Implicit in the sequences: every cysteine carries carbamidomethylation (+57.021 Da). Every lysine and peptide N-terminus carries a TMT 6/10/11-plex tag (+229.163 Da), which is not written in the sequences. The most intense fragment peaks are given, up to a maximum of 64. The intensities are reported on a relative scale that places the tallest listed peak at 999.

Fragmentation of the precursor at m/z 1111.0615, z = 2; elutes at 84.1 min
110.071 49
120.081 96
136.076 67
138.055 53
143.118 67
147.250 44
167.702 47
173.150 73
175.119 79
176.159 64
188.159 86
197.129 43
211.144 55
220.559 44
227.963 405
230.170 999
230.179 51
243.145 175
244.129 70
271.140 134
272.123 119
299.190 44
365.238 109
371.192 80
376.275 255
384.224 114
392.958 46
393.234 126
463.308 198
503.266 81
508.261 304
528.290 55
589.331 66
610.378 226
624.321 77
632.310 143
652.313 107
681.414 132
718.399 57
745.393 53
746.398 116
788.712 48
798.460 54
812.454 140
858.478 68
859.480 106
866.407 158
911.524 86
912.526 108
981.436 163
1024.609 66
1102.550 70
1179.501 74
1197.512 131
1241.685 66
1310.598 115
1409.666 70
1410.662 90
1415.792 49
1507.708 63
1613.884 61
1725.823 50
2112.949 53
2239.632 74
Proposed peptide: YDGSVDDESIVMAFSK (high)
Calculated mass: 2220.1026 Da
Explained intensity: 55%
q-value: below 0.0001
Species: Drosophila melanogaster
Observed mass: 2220.108 Da
Order not fixed by the main ion series: G3-S4, V5-D6, E8-S9
Peak annotations: intact tag = 230.17, b2 = 508.26, y1 = 376.28, y3 = 610.38, y2 = 463.31, b7 = 981.44, b6 = 866.41, y5 = 812.45, y4 = 681.41, b9 = 1197.51, b1 = 393.23, b10 = 1310.60, a1 = 365.24, b4 = 652.31, imm. F = 120.08, b11 M+1 = 1410.66, y6 = 911.52, a4 = 624.32, b9-H2O = 1179.50, parent-NH3(2+) = 1102.55, b11 = 1409.67, int GSV = 244.13, imm. Y = 136.08, y7 = 1024.61

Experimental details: The sample derives from Drosophila melanogaster. Proteins were cut into peptides with trypsin. Data were collected with HCD fragmentation on Orbitrap Fusion.